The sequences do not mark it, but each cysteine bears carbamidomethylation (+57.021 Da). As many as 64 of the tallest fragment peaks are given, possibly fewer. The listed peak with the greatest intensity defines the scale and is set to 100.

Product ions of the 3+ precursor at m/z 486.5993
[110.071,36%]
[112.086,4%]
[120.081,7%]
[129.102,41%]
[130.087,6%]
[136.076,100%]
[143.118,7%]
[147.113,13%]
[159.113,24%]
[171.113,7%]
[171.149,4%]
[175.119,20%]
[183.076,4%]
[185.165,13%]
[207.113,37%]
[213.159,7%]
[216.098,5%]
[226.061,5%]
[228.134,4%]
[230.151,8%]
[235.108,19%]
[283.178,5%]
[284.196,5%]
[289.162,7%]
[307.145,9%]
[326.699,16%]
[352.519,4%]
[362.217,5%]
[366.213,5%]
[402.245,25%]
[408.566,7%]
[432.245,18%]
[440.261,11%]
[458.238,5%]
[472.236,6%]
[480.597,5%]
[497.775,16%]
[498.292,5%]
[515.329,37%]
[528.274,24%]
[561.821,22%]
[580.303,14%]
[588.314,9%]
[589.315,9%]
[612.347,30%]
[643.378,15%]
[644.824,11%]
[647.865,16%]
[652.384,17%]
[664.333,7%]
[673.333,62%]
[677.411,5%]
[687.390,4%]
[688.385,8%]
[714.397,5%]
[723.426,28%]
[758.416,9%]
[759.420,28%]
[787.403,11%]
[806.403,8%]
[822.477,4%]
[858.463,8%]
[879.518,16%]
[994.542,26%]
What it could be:
1. YATKDGVAHLLNR, probability 0.99
Calculated monoisotopic mass: 1456.7787 Da
Precursor mass error: -1.8 ppm
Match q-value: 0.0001
Annotated peaks:
[110.071,36%] "Imm-H"
[112.086,4%] "Imm-R-NH3"
[120.081,7%] "none"
[129.102,41%] "none"
[130.087,6%] "none"
[136.076,100%] "Imm-Y"
[143.118,7%] "internal VA-CO"
[147.113,13%] "none"
[159.113,24%] "none"
[171.113,7%] "internal VA"
[171.149,4%] "none"
[175.119,20%] "y1+"
[183.076,4%] "none"
[185.165,13%] "none"
[207.113,37%] "a2+"
[213.159,7%] "none"
[216.098,5%] "none"
[226.061,5%] "none"
[228.134,4%] "internal LN"
[230.151,8%] "internal TK"
[235.108,19%] "b2+"
[283.178,5%] "none"
[284.196,5%] "none"
[289.162,7%] "y2+"
[307.145,9%] "none"
[326.699,16%] "y5++"
[352.519,4%] "none"
[362.217,5%] "y6++"
[366.213,5%] "none"
[402.245,25%] "y3+"
[408.566,7%] "y11+++"
[432.245,18%] "y12+++"
[440.261,11%] "y8++"
[458.238,5%] "none"
[472.236,6%] "b9++"
[480.597,5%] "parent-H2O+++"
[497.775,16%] "y9++"
[498.292,5%] "none"
[515.329,37%] "y4+"
[528.274,24%] "none"
[561.821,22%] "y10++"
[580.303,14%] "none"
[588.314,9%] "none"
[589.315,9%] "none"
[612.347,30%] "y11++"
[643.378,15%] "none"
[644.824,11%] "none"
[647.865,16%] "y12++"
[652.384,17%] "y5+"
[664.333,7%] "none"
[673.333,62%] "none"
[677.411,5%] "none"
[687.390,4%] "none"
[688.385,8%] "none"
[714.397,5%] "none"
[723.426,28%] "y6+"
[758.416,9%] "none"
[759.420,28%] "none"
[787.403,11%] "none"
[806.403,8%] "b8+"
[822.477,4%] "none"
[858.463,8%] "none"
[879.518,16%] "y8+"
[994.542,26%] "y9+"

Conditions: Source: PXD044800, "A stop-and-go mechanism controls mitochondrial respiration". Taxon: Saccharomyces cerevisiae. Experimental condition: material: mitochondria. The proteins were cleaved with trypsin. Measurements were performed with Orbitrap Exploris 480 as the instrument.